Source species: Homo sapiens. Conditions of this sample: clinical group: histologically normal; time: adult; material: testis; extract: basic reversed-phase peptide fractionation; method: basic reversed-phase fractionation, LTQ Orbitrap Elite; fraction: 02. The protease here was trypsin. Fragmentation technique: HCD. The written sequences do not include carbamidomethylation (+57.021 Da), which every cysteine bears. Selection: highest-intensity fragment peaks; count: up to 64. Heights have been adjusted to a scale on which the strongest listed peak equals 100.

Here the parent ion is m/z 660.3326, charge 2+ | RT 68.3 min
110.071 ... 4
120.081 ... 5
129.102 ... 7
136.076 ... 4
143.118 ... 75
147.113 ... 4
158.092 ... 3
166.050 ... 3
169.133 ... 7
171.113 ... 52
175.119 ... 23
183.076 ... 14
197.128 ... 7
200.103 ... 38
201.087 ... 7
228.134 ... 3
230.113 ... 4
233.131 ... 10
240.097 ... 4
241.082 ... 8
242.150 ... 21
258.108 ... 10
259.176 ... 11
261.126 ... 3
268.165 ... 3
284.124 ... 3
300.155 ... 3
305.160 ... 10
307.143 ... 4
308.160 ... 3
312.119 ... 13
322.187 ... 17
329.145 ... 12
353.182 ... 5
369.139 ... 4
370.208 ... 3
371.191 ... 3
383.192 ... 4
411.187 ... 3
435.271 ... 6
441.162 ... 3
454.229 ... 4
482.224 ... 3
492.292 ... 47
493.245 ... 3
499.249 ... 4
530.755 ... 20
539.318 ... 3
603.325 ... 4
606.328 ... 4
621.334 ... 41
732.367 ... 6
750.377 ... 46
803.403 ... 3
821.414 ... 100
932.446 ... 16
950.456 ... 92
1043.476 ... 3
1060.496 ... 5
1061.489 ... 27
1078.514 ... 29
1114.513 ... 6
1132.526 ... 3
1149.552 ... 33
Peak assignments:
175.119: y1
322.187: y2
435.271: y3
492.292: y4
621.334: y5
750.377: y6
821.414: y7
950.456: y8
1078.514: y9
1149.552: y10
171.113: b2
242.150: b3
370.208: b4
499.249: b5
158.092: y1-NH3
305.160: y2-NH3
603.325: y5-H2O
732.367: y6-H2O
803.403: y7-H2O
932.446: y8-H2O
1060.496: y9-H2O
1061.489: y9-NH3
530.755: y9-H2O^2
1132.526: y10-NH3
353.182: b4-NH3
482.224: b5-NH3
143.118: a2
183.076: int(EA-H2O)
200.103: int(AQ)
201.087: int(EA)
230.113: int(QE-CO)
240.097: int(QE-H2O)
258.108: int(QE)
300.155: int(EGL)
329.145: int(AQE)
120.081: Imm-F
What it could be:
1) GLAQEAEEGLFR (prob. 99%)
Modified residues: none; Calculated monoisotopic mass: 1318.6517 Da; Mass error: -0.8 ppm; Protein: Inhibin alpha chain (INHA, P05111); Organism: Homo sapiens; Order taken from the database: G1-L2